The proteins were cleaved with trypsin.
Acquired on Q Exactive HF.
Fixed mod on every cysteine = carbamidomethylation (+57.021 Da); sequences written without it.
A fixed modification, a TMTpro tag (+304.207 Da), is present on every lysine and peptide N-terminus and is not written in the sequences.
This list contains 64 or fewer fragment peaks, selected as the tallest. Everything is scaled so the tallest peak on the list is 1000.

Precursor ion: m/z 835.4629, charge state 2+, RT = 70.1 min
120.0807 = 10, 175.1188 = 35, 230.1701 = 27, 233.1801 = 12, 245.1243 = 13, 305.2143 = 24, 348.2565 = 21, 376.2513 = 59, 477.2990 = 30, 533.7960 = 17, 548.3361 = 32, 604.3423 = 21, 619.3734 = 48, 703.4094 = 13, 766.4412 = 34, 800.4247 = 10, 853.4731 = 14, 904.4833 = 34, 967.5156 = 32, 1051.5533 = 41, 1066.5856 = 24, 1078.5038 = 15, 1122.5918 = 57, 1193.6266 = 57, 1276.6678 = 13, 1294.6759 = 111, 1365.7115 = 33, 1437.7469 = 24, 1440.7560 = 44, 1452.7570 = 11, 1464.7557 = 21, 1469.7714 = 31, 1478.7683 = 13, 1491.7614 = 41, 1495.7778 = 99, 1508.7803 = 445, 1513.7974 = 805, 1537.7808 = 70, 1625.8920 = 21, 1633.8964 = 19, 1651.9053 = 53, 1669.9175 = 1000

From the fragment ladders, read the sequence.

Precursor record: m/z 835.4629 | charge 2+ | neutral mass 1668.911 Da.

y ladder, read from the C-terminal end, beginning with water plus a proton (19.018):
y1 175.1188: +156.1010 = R
y ion 604.3423: +429.2235 = a gap that this step does not resolve
y ion 703.4094: +99.0671 = V
y ion 904.4833: +201.0739 = a gap that fits N + S (order open)
y ion 1051.5533: +147.0700 = F
y ion 1122.5918: +71.0385 = A
y ion 1193.6266: +71.0348 = A
y ion 1294.6759: +101.0493 = T
How far from the last y ion to MH+? 375.24 = A with the terminal +304.21

Reading the b ions from the N-terminus, with a proton (1.007) as the start:
b1 376.2513: +375.2440 = A with the terminal +304.21
b2 477.2990: +101.0477 = T
b3 548.3361: +71.0371 = A
b4 619.3734: +71.0373 = A
b5 766.4412: +147.0678 = F
b6 853.4731: +87.0319 = S
b7 967.5156: +114.0425 = N
b8 1066.5856: +99.0700 = V

These steps get as far as ATAAFSNV[429.2235 Da]R, leaving the gaps open.

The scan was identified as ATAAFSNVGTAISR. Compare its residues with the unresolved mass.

429.2235 = GTAIS (calculated 429.222)
Its calculated mass is 1668.912 Da, and the precursor gives 1668.911.

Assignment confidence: 0.99
Interpreted peaks:
parent: 1669.9175
y13: 1294.6759
b1: 376.2513
y12: 1193.6266
y11: 1122.5918
b4: 619.3734
y10: 1051.5533
y1: 175.1188
b5: 766.4412
y9: 904.4833
b7: 967.5156
b3: 548.3361
b2: 477.2990
whole tag: 305.2143
b8: 1066.5856
a1: 348.2565
y6: 604.3423
b6: 853.4731
b13-NH3: 1478.7683
y13-H2O: 1276.6678
y2-NH3: 245.1243
y7: 703.4094
Imm-F: 120.0807
y8-NH3: 800.4247